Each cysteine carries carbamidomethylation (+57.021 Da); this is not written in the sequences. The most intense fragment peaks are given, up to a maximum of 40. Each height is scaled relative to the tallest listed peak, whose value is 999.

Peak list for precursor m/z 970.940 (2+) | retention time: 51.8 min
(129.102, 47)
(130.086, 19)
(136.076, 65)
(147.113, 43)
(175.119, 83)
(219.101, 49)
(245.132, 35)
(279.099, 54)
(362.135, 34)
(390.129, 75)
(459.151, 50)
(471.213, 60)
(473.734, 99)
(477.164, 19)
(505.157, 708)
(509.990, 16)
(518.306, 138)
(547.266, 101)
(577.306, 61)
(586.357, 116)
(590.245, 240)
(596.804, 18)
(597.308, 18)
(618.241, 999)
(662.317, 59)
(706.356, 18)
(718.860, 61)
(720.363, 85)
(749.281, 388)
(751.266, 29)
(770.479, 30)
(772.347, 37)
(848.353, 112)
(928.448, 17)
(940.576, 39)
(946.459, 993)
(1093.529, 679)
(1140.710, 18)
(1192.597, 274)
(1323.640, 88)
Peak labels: 175.119: y1 +R, 518.306: y4 +SQK, 720.363: y6 +SD, 946.459: y8 +PE, 473.734: y8(2+), 1093.529: y9 +F, 547.266: y9(2+), 1192.597: y10 +V, 596.804: y10(2+), 1323.640: y11 +M, 662.317: y11(2+), 718.860: y12(2+) +L, 390.129: b3 +(pyro)-QDY, 505.157: b4 +D, 618.241: b5 +L, 749.281: b6 +M, 848.353: b7 +V, 928.448: y8-18, 362.135: a3, 477.164: a4, 590.245: a5, 245.132: int. LM, 279.099: int. DY, 136.076: imm(Y), 597.308: y10(2+) iso1
Rank 1: (pyro)-QDYDLMVFPESDSQKR - 0.99
Calculated monoisotopic mass: 1939.8622 Da
Matched intensity: 90%
Organism: Homo sapiens
Precursor neutral mass: 1939.865 Da
Stretches of unproven order: Q1-Y3, P9-E10, S11-D12, S13-K15

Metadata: The sample derives from Homo sapiens. Enzymatic digestion was performed using trypsin. Fragmentation used: HCD.